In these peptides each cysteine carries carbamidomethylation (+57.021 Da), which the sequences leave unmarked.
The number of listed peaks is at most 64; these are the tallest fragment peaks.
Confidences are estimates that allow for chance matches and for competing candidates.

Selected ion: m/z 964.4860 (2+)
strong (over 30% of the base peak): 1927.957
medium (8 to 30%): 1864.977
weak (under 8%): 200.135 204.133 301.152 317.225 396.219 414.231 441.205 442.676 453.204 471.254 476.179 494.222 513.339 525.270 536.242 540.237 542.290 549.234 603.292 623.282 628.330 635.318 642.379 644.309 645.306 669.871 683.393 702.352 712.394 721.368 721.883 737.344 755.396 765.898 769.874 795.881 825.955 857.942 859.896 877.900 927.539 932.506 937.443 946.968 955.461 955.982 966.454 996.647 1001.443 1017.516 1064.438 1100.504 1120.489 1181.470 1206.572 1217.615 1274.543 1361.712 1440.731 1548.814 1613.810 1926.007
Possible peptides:
1) DVTHSTM(+15.99)NVVWEPVLGK (high)
Modifications: oxidation on M7
Error: +3.4 ppm
Bond coverage: 8 of 16
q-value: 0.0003
Protein match: Collagen alpha-1(XII) chain (Col12a1, Q60847)
Neutral mass: 1926.957 Da
Residues whose order the peaks leave open: D1-H4, T6-V9, P13-V14, G16-K17
Assignments: 204.133 = y2; 317.225 = y3; 442.676 = b8-H2O++; 453.204 = b4; 513.339 = y5; 540.237 = b5; 623.282 = b6-H2O; 642.379 = y6; 927.539 = y8; 937.443 = b9-CH4SO; 955.461 = precursor-H2O++; 955.982 = precursor-NH3++; 1001.443 = b9; 1100.504 = b10; 1548.814 = y14-CH4SO; 1927.957 = precursor

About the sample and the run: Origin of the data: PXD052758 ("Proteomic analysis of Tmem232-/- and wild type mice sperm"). Origin (species): Mus musculus. Proteins were digested with trypsin. Spectrometer: timsTOF Pro. Processing: isotope clusters collapsed and converted to charge 1; other peaks left as measured.